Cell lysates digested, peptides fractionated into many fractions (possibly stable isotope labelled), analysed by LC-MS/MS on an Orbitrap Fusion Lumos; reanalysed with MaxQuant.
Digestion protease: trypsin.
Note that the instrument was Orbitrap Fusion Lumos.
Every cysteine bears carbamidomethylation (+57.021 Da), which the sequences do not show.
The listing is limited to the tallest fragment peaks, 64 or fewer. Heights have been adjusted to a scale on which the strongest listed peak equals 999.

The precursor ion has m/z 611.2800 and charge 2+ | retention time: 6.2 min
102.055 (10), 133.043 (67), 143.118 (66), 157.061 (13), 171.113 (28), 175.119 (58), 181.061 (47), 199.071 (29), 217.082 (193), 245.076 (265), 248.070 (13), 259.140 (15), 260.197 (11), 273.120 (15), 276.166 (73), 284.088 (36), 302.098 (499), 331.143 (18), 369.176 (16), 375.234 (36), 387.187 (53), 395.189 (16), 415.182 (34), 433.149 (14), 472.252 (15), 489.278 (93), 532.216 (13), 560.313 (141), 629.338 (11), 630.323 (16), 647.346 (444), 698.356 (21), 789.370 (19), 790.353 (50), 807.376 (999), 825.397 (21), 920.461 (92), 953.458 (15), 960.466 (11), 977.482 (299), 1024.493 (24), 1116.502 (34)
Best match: DEGLCSANVTR
Confidence: 0.99
Competing matches: none
Theoretical neutral mass: 1220.5456 Da
Matched intensity: 94%
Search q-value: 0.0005
Observed mass: 1220.545 Da
Identified fragments:
807.38	y7+
302.10	b3+
647.35	y6+
977.48	y9+
245.08	b2+
217.08	a2+
560.31	y5+
489.28	y4+
920.46	y8+
276.17	y2+
133.04	C(cam) immonium
143.12	internal-GL-CO
175.12	y1+
387.19	a4+
790.35	y7-NH3+
284.09	b3-H2O+
375.23	y3+
415.18	b4+
171.11	internal-GL
789.37	y7-H2O+
331.14	internal-GLC
395.19	y7-H2O++
630.32	y6-NH3+
273.12	internal-SAN
259.14	y2-NH3+
472.25	y4-NH3+
433.15	internal-CSAN
248.07	internal-CS
629.34	y6-H2O+
102.06	E immonium